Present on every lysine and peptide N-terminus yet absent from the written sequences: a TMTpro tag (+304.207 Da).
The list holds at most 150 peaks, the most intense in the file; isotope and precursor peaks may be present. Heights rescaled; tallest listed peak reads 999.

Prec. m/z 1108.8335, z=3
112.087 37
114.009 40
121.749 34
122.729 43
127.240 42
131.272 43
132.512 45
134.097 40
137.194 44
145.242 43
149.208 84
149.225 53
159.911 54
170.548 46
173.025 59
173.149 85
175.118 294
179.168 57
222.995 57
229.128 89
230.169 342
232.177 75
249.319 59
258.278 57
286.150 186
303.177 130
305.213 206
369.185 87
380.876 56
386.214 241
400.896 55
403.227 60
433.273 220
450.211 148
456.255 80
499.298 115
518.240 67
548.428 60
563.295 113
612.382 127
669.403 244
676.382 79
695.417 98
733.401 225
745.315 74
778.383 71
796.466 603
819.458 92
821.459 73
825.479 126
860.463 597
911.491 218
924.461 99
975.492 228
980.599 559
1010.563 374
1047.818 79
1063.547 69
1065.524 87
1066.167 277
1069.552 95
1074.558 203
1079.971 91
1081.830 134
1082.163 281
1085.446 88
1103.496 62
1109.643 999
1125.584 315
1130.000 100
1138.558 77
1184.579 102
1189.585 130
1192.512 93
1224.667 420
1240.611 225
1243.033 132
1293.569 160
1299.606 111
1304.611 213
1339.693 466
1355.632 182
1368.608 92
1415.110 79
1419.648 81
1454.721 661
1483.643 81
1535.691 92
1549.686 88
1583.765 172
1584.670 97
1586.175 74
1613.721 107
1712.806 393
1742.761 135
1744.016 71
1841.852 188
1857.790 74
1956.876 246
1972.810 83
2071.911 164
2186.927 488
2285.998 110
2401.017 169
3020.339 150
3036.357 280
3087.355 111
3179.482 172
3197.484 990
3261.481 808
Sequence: QKDEDDDEEEDDDVDTM(ox)LIM(ox)QR (secure, 99%)
Modifications: oxidation on M17 and oxidation on M20
Chemical formula: C121[13C]14H216N30[15N]4O58S2
Mass error: -0.1 ppm
Share of listed intensity explained: 42%
Bond coverage: 18 of 21
Protein: Afadin (Afdn, Q9QZQ1)
Precursor neutral mass: 3323.479 Da
Interpreted peaks:
- 1454.72: b(7)
- 860.46: y(7)-CH4SO
- 980.60: b(3)
- 2186.93: b(13)
- 1339.69: b(6)
- 1224.67: b(5)
- 1712.81: b(9)
- 175.12: y(1)
- 1956.88: b(11)
- 386.21: y(3)-CH4SO
- 975.49: y(8)-CH4SO
- 433.27: b(1)
- 1304.61: y(11)-CH4SO
- 305.21: cleaved tag
- 1074.56: y(9)-CH4SO
- 1841.85: b(10)
- 286.15: y(2)-NH3
- 1583.77: b(8)
- 2401.02: b(15)
- 2071.91: b(12)
- 450.21: y(3)
- 1243.03: b(16)-NH3++
- 1189.59: y(10)-CH4SO
- 303.18: y(2)
- 612.38: y(5)-CH4SO
- 499.30: y(4)-CH4SO
- 563.30: y(4)
- 2286.00: b(14)
- 924.46: y(7)
- 1192.51: b(15)-NH3++
- 1368.61: y(11)
- 1085.45: b(13)-NH3++
- 1483.64: y(12)
- 676.38: y(5)
- 1138.56: y(9)
- 112.09: Imm-R-NH3

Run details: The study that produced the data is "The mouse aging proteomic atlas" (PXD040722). Species of origin: Mus musculus. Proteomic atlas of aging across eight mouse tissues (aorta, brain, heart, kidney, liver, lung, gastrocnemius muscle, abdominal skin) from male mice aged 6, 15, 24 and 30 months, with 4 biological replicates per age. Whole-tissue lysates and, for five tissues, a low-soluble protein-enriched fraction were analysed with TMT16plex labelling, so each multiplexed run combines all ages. The sample: strain: C57BL/6J; genotype: wild type; mixed in run: ages 6, 15, 24 and 30 months. Digestion enzyme: trypsin. For these measurements the instrument was Orbitrap Fusion Lumos.